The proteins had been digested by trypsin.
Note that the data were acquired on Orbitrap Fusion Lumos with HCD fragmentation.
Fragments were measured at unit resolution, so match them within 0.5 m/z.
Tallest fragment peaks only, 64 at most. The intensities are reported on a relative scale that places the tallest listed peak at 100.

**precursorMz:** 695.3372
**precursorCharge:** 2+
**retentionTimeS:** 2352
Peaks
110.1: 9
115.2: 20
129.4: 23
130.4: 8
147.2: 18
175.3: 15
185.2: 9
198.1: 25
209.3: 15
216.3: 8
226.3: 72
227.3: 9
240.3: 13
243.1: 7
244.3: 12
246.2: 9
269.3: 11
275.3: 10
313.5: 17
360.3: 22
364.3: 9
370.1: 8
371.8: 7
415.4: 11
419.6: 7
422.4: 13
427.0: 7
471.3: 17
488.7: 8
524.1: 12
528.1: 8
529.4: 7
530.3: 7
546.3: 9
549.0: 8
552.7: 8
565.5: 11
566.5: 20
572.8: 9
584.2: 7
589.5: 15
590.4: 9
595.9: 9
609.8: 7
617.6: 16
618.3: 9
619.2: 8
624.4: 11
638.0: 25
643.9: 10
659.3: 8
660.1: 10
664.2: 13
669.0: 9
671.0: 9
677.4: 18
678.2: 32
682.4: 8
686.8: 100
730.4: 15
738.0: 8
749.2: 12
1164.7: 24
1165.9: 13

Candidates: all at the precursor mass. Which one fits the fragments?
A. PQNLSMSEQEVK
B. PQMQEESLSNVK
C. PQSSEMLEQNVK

Answer: C
b and y ions matched in the spectrum: 6 for A, 5 for B and 11 for C.

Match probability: 0.99
Matched peaks:
  129.4 y1-H2O
  147.2 y1
  198.1 a2
  209.3 b2-NH3
  226.3 b2
  246.2 y2
  313.5 b3
  360.3 y3
  529.4 b5
  530.3 y9-H2O^2
  617.6 y5
  686.8 parent-H2O^2
  730.4 y6
  1164.7 y10